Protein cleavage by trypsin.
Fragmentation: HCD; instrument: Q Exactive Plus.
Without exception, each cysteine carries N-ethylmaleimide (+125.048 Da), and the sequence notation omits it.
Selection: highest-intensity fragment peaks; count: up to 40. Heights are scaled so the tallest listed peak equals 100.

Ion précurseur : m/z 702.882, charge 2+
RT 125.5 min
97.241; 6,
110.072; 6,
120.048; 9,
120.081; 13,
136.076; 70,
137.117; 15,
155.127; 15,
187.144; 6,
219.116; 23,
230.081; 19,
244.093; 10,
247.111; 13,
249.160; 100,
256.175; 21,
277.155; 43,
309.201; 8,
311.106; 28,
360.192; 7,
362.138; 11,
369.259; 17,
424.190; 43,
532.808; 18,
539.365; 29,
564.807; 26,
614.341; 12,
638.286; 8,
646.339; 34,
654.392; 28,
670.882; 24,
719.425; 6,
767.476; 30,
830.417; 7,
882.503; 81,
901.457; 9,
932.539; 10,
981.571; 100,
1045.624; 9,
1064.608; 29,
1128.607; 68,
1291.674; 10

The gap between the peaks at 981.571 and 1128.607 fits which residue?
They sit 147.036 apart, and that matches methionine (M) with oxidation (residue mass 147.035).

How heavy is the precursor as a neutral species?
1403.749 Da. Working: subtract the proton mass 1.00728 from the m/z, then multiply by 2.

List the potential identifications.
IYM(ox)VDIDGLLTK(+8)
Certainty: high, 99%

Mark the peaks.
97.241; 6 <?>,
110.072; 6 <?>,
120.048; 9 <?>,
120.081; 13 <?>,
136.076; 70 <imm Y>,
137.117; 15 <y1-H2O>,
155.127; 15 <y1>,
187.144; 6 <?>,
219.116; 23 <int. M(ox)V-CO>,
230.081; 19 <?>,
244.093; 10 <?>,
247.111; 13 <int. M(ox)V>,
249.160; 100 <a2>,
256.175; 21 <y2>,
277.155; 43 <b2>,
309.201; 8 <?>,
311.106; 28 <int. YM(ox)>,
360.192; 7 <b3-CH4SO>,
362.138; 11 <int. M(ox)VD>,
369.259; 17 <y3>,
424.190; 43 <b3>,
532.808; 18 <y10-CH4SO²⁺>,
539.365; 29 <y5>,
564.807; 26 <y10²⁺>,
614.341; 12 <y11-CH4SO²⁺>,
638.286; 8 <b5>,
646.339; 34 <y11²⁺>,
654.392; 28 <y6>,
670.882; 24 <precursor-CH4SO²⁺>,
719.425; 6 <?>,
767.476; 30 <y7>,
830.417; 7 <?>,
882.503; 81 <y8>,
901.457; 9 <?>,
932.539; 10 <?>,
981.571; 100 <y9>,
1045.624; 9 <?>,
1064.608; 29 <y10-CH4SO>,
1128.607; 68 <y10>,
1291.674; 10 <y11>

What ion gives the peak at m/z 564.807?
The peak at m/z 564.807 is y10²⁺: the last 10 residues (MVDIDGLLTK), charge 2+.

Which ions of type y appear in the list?
y1, y2, y3, y5, y6, y7, y8, y9, y10 and y11.